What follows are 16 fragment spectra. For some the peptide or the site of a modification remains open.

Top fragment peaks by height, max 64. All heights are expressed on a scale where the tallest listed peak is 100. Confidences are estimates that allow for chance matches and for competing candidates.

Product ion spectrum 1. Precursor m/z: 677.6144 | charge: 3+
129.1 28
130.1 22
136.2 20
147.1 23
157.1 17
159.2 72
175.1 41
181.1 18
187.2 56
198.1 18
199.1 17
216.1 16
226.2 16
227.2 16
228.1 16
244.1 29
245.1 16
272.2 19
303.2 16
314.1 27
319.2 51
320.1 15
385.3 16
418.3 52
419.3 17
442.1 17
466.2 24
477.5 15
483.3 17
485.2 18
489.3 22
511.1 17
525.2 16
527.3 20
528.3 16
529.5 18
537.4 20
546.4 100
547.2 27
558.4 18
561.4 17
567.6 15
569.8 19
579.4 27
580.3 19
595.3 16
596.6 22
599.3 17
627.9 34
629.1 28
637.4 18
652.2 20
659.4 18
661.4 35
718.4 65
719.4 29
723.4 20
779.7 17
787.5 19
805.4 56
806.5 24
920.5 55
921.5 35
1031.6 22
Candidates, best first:
  SVST(+79.97)PSEAGSQDSGDGAVGSR (50%)
  SVSTPS(+79.97)EAGSQDSGDGAVGSR (20%)
  SVS(+79.97)TPSEAGSQDSGDGAVGSR (20%)
What each peak is, assuming the first:
157.1: y1-H2O+
159.2: a2+
175.1: y1+
187.2: b2+
319.2: y3+
418.3: y4+
419.3: y4+ M+1
483.3: b10-H2O++
489.3: y5+
546.4: y6+
547.2: y6+ M+1
661.4: y7+
718.4: y8+
719.4: y8+ M+1
805.4: y9+
806.5: y9+ M+1
920.5: y10+
921.5: y10+ M+1

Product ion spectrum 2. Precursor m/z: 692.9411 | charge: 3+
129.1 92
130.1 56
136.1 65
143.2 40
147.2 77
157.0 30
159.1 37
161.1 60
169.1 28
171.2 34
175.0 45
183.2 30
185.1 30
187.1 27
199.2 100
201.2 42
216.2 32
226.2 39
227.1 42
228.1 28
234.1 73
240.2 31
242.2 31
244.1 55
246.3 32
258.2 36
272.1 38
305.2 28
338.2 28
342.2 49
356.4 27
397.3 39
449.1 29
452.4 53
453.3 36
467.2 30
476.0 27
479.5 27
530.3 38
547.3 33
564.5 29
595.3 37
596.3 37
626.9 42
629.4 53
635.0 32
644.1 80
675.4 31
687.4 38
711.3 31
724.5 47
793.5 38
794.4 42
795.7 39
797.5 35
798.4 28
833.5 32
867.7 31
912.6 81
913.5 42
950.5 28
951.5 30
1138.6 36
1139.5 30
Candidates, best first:
  TS(+79.97)SMSEVHTDEPEDFASK (60%)
  T(+79.97)SSMSEVHTDEPEDFASK (15%)
  TSS(+79.97)MSEVHTDEPEDFASK (10%)
  TSSMS(+79.97)EVHTDEPEDFASK (5%)
What each peak is, assuming the first:
129.1: y1-H2O+
147.2: y1+
171.2: b2-H3PO4+
234.1: y2+
258.2: b3-H3PO4+
305.2: y3+
338.2: b3-H2O+
452.4: y4+
476.0: b5-H3PO4+
793.5: y7+
1138.6: y10+
1139.5: y10+ M+1

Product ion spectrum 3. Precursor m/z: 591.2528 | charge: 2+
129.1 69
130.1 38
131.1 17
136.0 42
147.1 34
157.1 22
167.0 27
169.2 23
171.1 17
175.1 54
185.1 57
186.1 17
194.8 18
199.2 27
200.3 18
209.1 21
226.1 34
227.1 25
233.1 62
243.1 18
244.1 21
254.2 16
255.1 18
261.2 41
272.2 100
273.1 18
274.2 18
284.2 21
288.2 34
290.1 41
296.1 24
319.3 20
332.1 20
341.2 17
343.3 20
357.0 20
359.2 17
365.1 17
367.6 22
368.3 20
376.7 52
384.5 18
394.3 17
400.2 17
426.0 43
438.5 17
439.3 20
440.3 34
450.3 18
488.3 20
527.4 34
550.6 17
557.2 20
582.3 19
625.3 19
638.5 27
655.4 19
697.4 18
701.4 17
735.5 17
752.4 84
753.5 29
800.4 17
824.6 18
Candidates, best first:
  EMAPQSVS(+79.97)PR (95%)
Modifications: phosphorylation on S8
Mass error: -3.2 ppm
Intensity explained: 36%
Residues the ladder does not order: E1-M2, P4-Q5, S6-V7
What each peak is:
157.1: y1-H2O+
175.1: y1+
233.1: a2+
243.1: b2-H2O+
254.2: y2-H2O+
261.2: b2+
272.2: y2+
332.1: b3+
341.2: y3-H3PO4+
426.0: y7++
439.3: y3+
440.3: y4-H3PO4+
527.4: y5-H3PO4+
557.2: b5+
582.3: precursor-H2O++
625.3: y5+
655.4: y6-H3PO4+
752.4: y7-H3PO4+

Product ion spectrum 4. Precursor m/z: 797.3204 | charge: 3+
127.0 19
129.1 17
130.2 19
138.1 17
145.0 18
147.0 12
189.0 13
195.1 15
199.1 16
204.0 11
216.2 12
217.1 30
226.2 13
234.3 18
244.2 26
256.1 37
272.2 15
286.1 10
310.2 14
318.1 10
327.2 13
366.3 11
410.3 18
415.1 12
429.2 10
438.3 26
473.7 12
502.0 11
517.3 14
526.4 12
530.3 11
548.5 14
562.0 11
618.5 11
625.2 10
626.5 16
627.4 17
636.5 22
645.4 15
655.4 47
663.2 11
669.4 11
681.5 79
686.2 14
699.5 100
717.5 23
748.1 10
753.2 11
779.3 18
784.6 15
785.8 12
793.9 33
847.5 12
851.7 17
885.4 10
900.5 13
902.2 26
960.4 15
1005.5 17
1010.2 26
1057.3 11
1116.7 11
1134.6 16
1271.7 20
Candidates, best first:
  GSETDTDSEVHESASDKDS(+79.97)VSK (65%)
  GSETDTDSEVHESAS(+79.97)DKDSVSK (20%)
  GSETDTDSEVHESASDKDSVS(+79.97)K (5%)
  GSETDTDSEVHES(+79.97)ASDKDSVSK (5%)
What each peak is, assuming the first:
127.0: b2-H2O+
129.1: y1-H2O+
130.2: y1-NH3+
145.0: b2+
147.0: y1+
216.2: y2-H2O+
217.1: y2-NH3+
234.3: y2+
256.1: b3-H2O+
517.3: y5-H3PO4+
636.5: y12-H3PO4++
645.4: y6-H3PO4+
793.9: y15-H3PO4++
847.5: y8-H3PO4+
900.5: y16++
1005.5: y10-H3PO4+
1010.2: y19-H3PO4++
1134.6: y11-H3PO4+

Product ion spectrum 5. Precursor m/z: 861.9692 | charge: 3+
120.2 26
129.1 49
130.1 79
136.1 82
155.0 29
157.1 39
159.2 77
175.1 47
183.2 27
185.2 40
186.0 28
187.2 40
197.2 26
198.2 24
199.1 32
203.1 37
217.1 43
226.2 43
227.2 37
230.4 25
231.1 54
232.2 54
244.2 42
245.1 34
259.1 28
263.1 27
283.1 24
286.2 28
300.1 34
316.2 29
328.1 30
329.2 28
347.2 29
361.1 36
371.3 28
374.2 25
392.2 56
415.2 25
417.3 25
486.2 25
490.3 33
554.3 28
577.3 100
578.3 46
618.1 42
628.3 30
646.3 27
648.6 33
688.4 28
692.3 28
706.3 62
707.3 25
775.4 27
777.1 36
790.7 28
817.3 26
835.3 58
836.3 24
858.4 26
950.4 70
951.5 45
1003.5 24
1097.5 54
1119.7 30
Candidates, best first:
  TEDGGWEWS(+79.97)DDEFDEESEEGR (99%)
Modifications: phosphorylation on S9
Mass error: -0.5 ppm
Intensity explained: 41%
Residues the ladder does not order: T1-E2, D3-W6, W8-E12
What each peak is:
120.2: imm(F)
159.2: imm(W)
175.1: y1+
203.1: a2+
231.1: b2+
232.2: y2+
328.1: b3-H2O+
361.1: y3+
490.3: y4+
577.3: y5+
578.3: y5+ M+1
628.3: b6-H2O+
646.3: b6+
706.3: y6+
707.3: y6+ M+1
775.4: b7+
817.3: y7-H2O+
835.3: y7+
836.3: y7+ M+1
950.4: y8+
951.5: y8+ M+1
1097.5: y9+

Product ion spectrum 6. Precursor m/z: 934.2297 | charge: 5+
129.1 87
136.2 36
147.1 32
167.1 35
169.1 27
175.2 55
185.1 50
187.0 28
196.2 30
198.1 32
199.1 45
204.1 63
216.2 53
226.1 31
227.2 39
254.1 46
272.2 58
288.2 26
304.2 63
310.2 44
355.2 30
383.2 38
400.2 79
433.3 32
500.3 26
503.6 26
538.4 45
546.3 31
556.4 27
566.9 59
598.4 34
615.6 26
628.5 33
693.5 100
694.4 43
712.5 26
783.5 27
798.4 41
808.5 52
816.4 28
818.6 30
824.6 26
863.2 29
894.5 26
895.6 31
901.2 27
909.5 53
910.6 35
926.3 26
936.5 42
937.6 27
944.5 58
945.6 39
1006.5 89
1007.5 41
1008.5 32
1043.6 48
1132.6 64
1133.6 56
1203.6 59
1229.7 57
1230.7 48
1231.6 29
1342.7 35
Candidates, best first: none found

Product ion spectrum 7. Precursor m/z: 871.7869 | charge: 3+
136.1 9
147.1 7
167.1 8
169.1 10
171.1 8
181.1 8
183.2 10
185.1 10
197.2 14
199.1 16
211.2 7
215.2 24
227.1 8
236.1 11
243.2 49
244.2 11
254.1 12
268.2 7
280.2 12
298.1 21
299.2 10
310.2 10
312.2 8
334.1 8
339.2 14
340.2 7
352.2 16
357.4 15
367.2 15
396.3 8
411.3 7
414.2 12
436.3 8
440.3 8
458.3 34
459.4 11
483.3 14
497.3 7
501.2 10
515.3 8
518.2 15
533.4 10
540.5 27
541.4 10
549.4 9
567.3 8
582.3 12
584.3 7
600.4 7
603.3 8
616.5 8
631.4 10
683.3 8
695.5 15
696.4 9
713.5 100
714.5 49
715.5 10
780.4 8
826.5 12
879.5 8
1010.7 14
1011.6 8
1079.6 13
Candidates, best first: unknown

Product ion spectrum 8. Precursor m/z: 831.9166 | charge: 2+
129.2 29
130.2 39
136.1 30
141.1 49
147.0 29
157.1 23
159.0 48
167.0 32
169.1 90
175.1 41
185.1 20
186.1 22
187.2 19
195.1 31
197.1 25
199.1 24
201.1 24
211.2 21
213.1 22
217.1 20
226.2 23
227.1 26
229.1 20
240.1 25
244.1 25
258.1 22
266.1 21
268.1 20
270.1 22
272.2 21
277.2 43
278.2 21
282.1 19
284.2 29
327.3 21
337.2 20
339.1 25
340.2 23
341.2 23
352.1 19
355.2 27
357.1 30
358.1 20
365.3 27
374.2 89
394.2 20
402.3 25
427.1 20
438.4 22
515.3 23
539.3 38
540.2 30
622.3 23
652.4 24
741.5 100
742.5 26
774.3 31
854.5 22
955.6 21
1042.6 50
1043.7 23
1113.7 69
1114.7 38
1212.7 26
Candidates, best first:
  WS(+79.97)PVASTLPELVQR (99%)
Modifications: phosphorylation on S2
Mass error: +0.5 ppm
Intensity explained: 25%
Residues the ladder does not order: W1-P3, P9-E10, V12-Q13
What each peak is:
157.1: y1-H2O+
175.1: y1+
402.3: y3+
515.3: y4+
741.5: y6+
742.5: y6+ M+1
854.5: y7+
955.6: y8+
1042.6: y9+
1043.7: y9+ M+1
1113.7: y10+
1114.7: y10+ M+1
1212.7: y11+

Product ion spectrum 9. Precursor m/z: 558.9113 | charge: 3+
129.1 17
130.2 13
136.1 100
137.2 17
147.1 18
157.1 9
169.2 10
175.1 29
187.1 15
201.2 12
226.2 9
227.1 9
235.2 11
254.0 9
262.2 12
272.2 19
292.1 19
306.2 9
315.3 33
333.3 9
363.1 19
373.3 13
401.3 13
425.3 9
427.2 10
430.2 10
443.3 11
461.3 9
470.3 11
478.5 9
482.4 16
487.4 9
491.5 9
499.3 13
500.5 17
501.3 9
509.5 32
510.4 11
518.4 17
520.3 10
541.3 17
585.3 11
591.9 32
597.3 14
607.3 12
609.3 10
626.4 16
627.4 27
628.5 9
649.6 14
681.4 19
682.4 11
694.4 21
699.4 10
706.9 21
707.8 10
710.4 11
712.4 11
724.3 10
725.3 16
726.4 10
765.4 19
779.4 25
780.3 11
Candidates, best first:
  RASS(+79.97)DLSIASSEEDK (70%)
  RAS(+79.97)SDLSIASSEEDK (25%)
What each peak is, assuming the first:
147.1: y1+
262.2: y2+
315.3: b3+
373.3: y3-H2O+
491.5: b9++
520.3: y4+
597.3: b5+ or y11++
607.3: y5+
694.4: y6+
699.4: b7-H3PO4+
710.4: b6+
724.3: y13++
765.4: y7+

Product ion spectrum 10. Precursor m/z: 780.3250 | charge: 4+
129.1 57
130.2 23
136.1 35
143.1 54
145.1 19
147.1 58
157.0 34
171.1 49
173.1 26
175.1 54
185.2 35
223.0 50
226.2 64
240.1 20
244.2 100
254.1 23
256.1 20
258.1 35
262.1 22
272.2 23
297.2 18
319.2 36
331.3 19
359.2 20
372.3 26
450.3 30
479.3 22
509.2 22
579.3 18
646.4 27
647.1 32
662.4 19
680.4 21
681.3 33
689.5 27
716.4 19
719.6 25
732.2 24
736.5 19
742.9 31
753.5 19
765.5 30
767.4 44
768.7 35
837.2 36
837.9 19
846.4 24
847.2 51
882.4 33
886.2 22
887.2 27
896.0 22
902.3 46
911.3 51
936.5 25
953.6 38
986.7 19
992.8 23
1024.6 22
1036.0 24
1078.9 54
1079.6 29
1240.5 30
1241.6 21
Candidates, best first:
  SSSSTTASSS(+79.97)PSTVVHSAHSEAADSTEMGDK (35%)
  SSSSTTAS(+79.97)SSPSTVVHSAHSEAADSTEMGDK (10%)
  SSSS(+79.97)TTASSSPSTVVHSAHSEAADSTEMGDK (10%)
  SSS(+79.97)STTASSSPSTVVHSAHSEAADSTEMGDK (10%)
What each peak is, assuming the first:
129.1: y1-H2O+
147.1: y1+
175.1: b2+
244.2: b3-H2O+ or y2-H2O+
262.1: b3+ or y2+
319.2: y3+
331.3: b4-H2O+
450.3: y4+
579.3: y5+
662.4: y6-H2O+
680.4: y6+
689.5: y13++
719.6: y21+++
767.4: y7+
837.2: y16++
882.4: y8+
986.7: y19++
1024.6: y10+
1078.9: y21++
1240.5: y12+
1241.6: y12+ M+1

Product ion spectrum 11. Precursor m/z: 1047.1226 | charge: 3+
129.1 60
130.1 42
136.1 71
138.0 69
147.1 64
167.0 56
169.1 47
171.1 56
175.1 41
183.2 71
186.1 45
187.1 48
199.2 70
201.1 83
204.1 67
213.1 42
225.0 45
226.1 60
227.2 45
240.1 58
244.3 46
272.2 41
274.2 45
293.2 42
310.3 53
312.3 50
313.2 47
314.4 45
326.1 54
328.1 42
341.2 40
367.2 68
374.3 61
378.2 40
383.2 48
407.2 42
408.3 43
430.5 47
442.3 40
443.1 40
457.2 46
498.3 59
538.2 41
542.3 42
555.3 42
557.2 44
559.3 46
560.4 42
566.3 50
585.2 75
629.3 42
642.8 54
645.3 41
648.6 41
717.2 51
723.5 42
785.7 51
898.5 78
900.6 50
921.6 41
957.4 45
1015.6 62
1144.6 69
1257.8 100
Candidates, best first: unassigned

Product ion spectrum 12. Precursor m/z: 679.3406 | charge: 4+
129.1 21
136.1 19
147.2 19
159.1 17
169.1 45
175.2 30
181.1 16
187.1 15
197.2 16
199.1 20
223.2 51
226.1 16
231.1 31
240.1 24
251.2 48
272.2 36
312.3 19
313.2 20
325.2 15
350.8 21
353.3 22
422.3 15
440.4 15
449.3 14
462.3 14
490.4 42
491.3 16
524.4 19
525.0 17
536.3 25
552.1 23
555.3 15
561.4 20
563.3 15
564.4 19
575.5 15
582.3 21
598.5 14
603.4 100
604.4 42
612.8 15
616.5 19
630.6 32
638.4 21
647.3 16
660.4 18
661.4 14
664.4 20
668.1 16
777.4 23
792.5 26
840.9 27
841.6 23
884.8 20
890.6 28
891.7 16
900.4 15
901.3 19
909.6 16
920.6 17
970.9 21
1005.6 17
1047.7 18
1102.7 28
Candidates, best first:
  HIPAALPVSGTLS(+79.97)SSNPDLLQSHHR (25%)
  HIPAALPVSGTLSS(+79.97)SNPDLLQSHHR (25%)
  HIPAALPVSGTLSSS(+79.97)NPDLLQSHHR (20%)
  HIPAALPVSGT(+79.97)LSSSNPDLLQSHHR (15%)
What each peak is, assuming the first:
175.2: y1+
223.2: a2+
251.2: b2+
312.3: y2+
350.8: b7++
449.3: y3+
462.3: a5+
490.4: b5+
491.3: b5+ M+1
536.3: y4+
575.5: a6+
603.4: b6+
604.4: b6+ M+1
664.4: y5+
777.4: y6+
890.6: y7+
891.7: y7+ M+1
909.6: y17-H3PO4++
920.6: b19-H3PO4++
1005.6: y8+
1102.7: y9+

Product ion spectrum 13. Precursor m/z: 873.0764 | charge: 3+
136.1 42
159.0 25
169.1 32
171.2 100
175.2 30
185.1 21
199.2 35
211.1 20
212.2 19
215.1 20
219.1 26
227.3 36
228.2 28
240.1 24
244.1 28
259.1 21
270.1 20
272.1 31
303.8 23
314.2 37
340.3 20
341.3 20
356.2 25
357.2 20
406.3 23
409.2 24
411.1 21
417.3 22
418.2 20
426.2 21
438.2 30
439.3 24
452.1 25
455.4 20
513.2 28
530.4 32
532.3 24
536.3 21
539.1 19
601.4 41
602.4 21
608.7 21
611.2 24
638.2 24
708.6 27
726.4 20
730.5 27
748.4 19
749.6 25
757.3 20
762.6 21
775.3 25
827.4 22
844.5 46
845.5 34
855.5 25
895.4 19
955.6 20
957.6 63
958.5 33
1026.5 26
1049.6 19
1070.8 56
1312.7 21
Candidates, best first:
  VVDAS(+79.97)EDEHELNQLLNEALLER at M+1 (98%)
Modifications: phosphorylation on S5
Intensity explained: 33%
Residues the ladder does not order: A4-L11, N12-Q13, L20-E21
What each peak is:
171.2: a2+
175.2: y1+
199.2: b2+
314.2: b3+
417.3: y3+
530.4: y4+
601.4: y5+
602.4: y5+ M+1
730.5: y6+
827.4: b8-H3PO4+
844.5: y7+
957.6: y8+
958.5: y8+ M+1
1070.8: y9+
1312.7: y11+

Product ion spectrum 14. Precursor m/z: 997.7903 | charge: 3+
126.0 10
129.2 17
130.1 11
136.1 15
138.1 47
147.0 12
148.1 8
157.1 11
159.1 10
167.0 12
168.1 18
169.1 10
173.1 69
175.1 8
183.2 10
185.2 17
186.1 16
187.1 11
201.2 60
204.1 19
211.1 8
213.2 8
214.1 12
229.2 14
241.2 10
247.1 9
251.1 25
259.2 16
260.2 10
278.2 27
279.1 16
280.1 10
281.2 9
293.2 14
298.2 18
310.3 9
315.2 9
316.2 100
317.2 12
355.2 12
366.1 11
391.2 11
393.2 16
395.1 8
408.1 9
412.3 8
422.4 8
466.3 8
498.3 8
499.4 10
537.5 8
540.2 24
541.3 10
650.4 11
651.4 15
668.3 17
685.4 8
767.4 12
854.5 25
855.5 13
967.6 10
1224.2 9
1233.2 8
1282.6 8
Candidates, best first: no peptide assigned

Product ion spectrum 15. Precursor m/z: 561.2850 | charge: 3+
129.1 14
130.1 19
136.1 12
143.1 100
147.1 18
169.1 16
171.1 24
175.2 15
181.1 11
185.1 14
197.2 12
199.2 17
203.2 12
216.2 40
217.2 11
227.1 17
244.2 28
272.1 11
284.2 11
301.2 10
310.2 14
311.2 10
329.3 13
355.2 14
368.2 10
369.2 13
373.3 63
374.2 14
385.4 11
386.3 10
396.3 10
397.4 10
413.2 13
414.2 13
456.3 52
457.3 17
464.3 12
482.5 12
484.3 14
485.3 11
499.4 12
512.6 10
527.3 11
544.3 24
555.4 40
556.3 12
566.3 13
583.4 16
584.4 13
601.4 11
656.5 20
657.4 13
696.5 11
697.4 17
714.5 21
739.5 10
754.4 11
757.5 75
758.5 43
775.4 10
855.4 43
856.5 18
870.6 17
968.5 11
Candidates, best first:
  GISQTNLITTVT(+79.97)PEK (98%)
Modifications: phosphorylation on T12
Mass error: -0.2 ppm
Intensity explained: 52%
Residues the ladder does not order: G1-I2, S3-N6, T10-T12, P13-E14
What each peak is:
129.1: y1-H2O+
143.1: a2+
147.1: y1+
171.1: b2+
355.2: y3-H2O+
368.2: b4-H2O+
369.2: b4-NH3+
373.3: y3+
374.2: y3+ M+1
456.3: y4-H3PO4+
457.3: y4-H3PO4+ M+1
583.4: b6-H2O+
601.4: b6+
656.5: y6-H3PO4+
696.5: b7-H2O+
714.5: b7+
754.4: y6+
757.5: y7-H3PO4+
758.5: y7-H3PO4+ M+1
855.4: y7+
856.5: y7+ M+1
870.6: y8-H3PO4+
968.5: y8+

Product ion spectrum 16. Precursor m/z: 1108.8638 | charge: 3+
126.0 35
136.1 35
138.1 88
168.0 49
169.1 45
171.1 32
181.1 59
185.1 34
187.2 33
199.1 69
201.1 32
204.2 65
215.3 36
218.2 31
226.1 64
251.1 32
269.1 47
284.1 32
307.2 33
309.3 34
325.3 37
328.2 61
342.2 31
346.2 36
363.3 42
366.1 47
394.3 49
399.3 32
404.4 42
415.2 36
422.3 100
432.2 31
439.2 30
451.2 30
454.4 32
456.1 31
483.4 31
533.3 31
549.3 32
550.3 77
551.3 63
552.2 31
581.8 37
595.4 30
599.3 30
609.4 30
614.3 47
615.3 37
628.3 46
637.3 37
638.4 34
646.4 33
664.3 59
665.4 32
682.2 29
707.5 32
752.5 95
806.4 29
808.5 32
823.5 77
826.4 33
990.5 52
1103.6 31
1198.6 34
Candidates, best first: no confident match

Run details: Organism(s): Mus musculus. Mass spectrometer: Orbitrap Fusion Lumos. Expect fragment mass errors of up to 0.5 m/z.